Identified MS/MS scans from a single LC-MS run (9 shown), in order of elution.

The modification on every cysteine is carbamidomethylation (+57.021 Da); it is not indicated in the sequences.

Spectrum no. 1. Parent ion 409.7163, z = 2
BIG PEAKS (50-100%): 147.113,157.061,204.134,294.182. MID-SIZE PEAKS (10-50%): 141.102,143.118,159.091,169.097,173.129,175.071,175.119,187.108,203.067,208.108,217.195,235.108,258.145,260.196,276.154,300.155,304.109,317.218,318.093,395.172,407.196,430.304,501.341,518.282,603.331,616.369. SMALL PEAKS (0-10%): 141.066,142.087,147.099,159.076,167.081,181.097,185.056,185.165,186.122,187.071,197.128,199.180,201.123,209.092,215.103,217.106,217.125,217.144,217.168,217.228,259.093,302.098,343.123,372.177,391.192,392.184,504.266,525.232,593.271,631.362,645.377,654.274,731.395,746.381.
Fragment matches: 147.113 [y1 +K]; 260.196 [y2 +L]; 317.218 [y3 +G]; 501.341 [y5 +LA]; 616.369 [y6 +D]; 731.395 [y7 +D]; 203.067 [b2 +SD]; 318.093 [b3 +D]; 185.056 [b2-H2O]; 175.071 [a2]; 300.155 [DLA internal]
Peptide call: SDDLAGLK [98%]

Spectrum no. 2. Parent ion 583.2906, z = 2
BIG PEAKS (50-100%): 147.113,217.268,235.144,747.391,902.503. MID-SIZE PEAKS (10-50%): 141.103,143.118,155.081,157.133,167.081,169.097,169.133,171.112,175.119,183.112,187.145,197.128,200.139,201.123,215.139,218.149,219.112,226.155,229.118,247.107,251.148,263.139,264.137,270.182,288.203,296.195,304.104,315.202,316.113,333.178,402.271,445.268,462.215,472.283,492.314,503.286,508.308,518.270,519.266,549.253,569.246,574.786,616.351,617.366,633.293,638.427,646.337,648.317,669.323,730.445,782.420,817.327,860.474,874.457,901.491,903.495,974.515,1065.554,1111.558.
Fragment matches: 147.113 [y1 +K]; 218.149 [y2 +A]; 402.271 [y4 +AI]; 646.337 [y6 +DE]; 874.457 [y8 +DI]; 519.266 [y9++ +Y]; 200.139 [y2-H2O]; 201.123 [y2-NH3]; 817.327 [b7-H2O]; 264.137 [a2]; 574.786 [precursor-NH3++]
Peptide call: QYDIDEAIAK [90%]
Probably co-isolated: KPVVTIHNLVVSEGEK/3 at m/z 583.67, with 226.155 [b2]; 333.178 [y3]; 462.215 [y4]; 549.253 [y5]; 638.427 [b6]; 648.317 [y6]; 747.391 [y7]; 860.474 [y8]; 974.515 [y9]

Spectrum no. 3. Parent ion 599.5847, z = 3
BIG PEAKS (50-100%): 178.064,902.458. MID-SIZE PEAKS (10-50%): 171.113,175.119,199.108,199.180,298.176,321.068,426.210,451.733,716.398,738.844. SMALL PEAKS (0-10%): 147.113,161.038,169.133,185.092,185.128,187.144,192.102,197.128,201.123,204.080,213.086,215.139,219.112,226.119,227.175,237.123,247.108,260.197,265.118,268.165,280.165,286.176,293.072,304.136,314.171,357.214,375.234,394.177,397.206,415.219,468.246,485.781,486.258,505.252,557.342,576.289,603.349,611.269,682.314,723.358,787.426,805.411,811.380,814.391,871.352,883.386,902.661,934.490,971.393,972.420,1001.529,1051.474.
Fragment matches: 175.119 [y1 +R]; 505.252 [y4 +SGW]; 576.289 [y5 +A]; 723.358 [y6 +F]; 883.386 [y7 +C]; 1051.474 [y9 +PA]; 738.844 [y13++]; 321.068 [b2 +CC]; 293.072 [a2]
Peptide call: CCPGRDPACFASGWR [99%]

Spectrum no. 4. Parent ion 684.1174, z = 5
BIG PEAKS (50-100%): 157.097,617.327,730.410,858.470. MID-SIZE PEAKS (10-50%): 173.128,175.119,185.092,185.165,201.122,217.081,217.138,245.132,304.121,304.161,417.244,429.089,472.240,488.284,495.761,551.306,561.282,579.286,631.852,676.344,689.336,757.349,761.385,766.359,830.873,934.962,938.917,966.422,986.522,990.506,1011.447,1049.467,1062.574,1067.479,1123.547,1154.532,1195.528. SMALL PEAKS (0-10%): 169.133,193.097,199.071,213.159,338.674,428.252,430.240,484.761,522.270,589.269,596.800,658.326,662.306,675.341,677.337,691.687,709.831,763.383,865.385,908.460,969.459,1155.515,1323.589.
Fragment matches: 175.119 [y1 +R]; 522.270 [y4 +PSY]; 579.286 [y5 +G]; 676.344 [y6 +P]; 338.674 [y6++]; 658.326 [y12++]; 766.359 [y14++ +SE]; 830.873 [y15++ +E]; 938.917 [y17++ +SE]; 551.306 [b5]; 763.383 [b7 +PD]; 990.506 [b9 +LN]; 495.761 [b9++]; 561.282 [b10++ +M]; 596.800 [b11++ +A]; 689.336 [b13++ +QG]; 757.349 [y14-H2O++]; 1011.447 [y18-H2O++]; 858.470 [b8-H2O]
Peptide call: RHGLSPDLNMAQGYSEESEEERGPAPGPSYR [90%]
Probably co-isolated: SPPGPHYETTQQLEALER/3 at m/z 685.00, with 185.092 [b2]; 304.161 [y2]; 417.244 [y3]; 488.284 [y4]; 617.327 [y5]; 730.410 [y6]; 865.385 [b8]; 986.522 [y8]; 1067.479 [b10]; 1323.589 [b12]

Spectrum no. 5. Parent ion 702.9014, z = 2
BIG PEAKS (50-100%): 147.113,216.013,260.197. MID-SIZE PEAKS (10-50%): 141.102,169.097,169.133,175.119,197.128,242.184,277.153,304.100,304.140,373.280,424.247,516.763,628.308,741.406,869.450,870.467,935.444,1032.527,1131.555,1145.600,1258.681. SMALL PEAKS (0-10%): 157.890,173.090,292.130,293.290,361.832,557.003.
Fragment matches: 147.113 [y1 +K]; 260.197 [y2 +L]; 373.280 [y3 +L]; 628.308 [b5]; 741.406 [b6 +L]; 869.450 [b7 +Q]; 1032.527 [b8 +Y]; 516.763 [b8++]; 1145.600 [b9 +L]; 1258.681 [b10 +L]; 242.184 [y2-H2O]; 277.153 [YL internal]; 292.130 [QY internal]
Peptide call: RQTNQLQYLLK [99%]

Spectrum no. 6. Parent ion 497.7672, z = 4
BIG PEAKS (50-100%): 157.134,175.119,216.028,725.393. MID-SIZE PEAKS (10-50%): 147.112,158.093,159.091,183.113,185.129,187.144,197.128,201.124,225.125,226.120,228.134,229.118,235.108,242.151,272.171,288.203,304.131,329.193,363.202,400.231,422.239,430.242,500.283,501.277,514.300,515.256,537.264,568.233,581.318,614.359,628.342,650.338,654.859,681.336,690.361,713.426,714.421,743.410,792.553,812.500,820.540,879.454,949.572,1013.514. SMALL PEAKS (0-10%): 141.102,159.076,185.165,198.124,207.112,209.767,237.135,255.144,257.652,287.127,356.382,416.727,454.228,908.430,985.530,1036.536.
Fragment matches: 175.119 [y1 +R]; 272.171 [y2 +P]; 500.283 [y4 +VE]; 628.342 [y5 +Q]; 725.393 [y6 +P]; 363.202 [y6++]; 650.338 [b6]; 255.144 [b7+++ +L]; 1013.514 [b9 +SY]; 158.093 [y1-NH3]; 416.727 [b8-H2O++]; 454.228 [PQVE internal]
Peptide call: ARDHGLLSYHIPQVEPR [99%]
Probably co-isolated: LDDTVHVVIATPGR/3 at m/z 498.27, with 229.118 [b2]; 329.193 [y3]; 430.242 [y4]; 501.277 [y5]; 614.359 [y6]; 713.426 [y7]; 812.500 [y8]; 879.454 [b8]

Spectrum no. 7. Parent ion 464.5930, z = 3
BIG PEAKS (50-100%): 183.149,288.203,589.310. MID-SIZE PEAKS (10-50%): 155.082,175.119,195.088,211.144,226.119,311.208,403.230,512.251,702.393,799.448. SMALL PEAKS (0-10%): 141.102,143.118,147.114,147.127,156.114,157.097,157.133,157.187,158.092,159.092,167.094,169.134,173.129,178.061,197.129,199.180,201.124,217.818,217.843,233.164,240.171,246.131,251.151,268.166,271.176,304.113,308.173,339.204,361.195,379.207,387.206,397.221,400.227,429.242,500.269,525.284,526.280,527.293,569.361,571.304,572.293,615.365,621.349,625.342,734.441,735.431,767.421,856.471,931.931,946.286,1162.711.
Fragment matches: 175.119 [y1 +R]; 500.269 [y4 +PPM]; 571.304 [y5 +A]; 767.421 [y7 +PV]; 251.151 [b2 +HL]; 379.207 [b3 +Q]; 526.280 [b4 +F]; 625.342 [b5 +V]; 158.092 [y1-NH3]; 361.195 [b3-H2O]
Peptide call: HLQFVPVAPPMR [90%]
Probably co-isolated: AGPIWDLR/2 at m/z 464.26, with 226.119 [b3]; 288.203 [y2]; 339.204 [b4]; 403.230 [y3]; 525.284 [b5]; 589.310 [y4]; 702.393 [y5]; 799.448 [y6]; 856.471 [y7]

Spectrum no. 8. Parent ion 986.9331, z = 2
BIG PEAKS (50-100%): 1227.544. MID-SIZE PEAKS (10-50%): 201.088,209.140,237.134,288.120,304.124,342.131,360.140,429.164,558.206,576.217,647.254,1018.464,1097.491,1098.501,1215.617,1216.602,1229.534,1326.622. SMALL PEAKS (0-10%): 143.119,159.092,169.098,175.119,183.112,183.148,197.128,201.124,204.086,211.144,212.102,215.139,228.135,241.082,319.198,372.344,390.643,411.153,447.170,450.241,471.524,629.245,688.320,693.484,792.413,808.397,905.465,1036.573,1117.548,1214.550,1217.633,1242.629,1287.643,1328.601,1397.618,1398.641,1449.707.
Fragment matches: 175.119 [y1 +R]; 1227.544 [y10]; 1326.622 [y11 +V]; 360.140 [b3 +(+42.01)-TDT]; 447.170 [b4 +S]; 576.217 [b5 +E]; 647.254 [b6 +A]; 241.082 [b2-H2O]; 342.131 [b3-H2O]; 429.164 [b4-H2O]; 558.206 [b5-H2O]; 629.245 [b6-H2O]; 197.128 [VP internal]; 201.088 [EA internal]; 212.102 [PN internal]; 288.120 [SEA internal]
Peptide call: (+42.01)-TDTSEAVPNFEEMFASR [90%]

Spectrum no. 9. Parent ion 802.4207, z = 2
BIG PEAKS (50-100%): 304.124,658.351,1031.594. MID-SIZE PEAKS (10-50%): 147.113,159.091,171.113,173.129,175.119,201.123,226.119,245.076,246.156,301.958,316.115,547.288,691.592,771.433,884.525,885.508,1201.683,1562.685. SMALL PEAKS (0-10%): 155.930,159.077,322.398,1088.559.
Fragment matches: 175.119 [y1 +R]; 246.156 [y2 +A]; 658.351 [y6]; 771.433 [y7 +L]; 884.525 [y8 +L]; 1031.594 [y9 +F]; 1201.683 [y11 +GL]; 245.076 [b2 +DE]; 316.115 [b3 +A]; 159.077 [AS internal]; 171.113 [GL internal]; 173.129 [LS-CO internal]; 201.123 [LS internal]
Peptide call: DEASGLFLLPLSDAR [99%]

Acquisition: Sample from Bos taurus. The study asks how an enhanced plane of nutrition in early life affects the anterior pituitary proteome of heifer calves. Calves were fed a high or moderate plane of nutrition from 3 to 21 weeks of age. Anterior pituitary tissue was then harvested for label-free proteomics. Frozen pituitary tissue was bead-homogenised and the protein extracted, then digested with the PreOmics iST kit. Label-free LC-MS/MS used an M-Class UPLC coupled to a Q Exactive HF-X in random order. Proteins were quantified with MaxQuant. Recorded for this sample: material: anterior pituitary; time: 21 weeks of age. Digested with trypsin. Tandem mass spectra were obtained by HCD.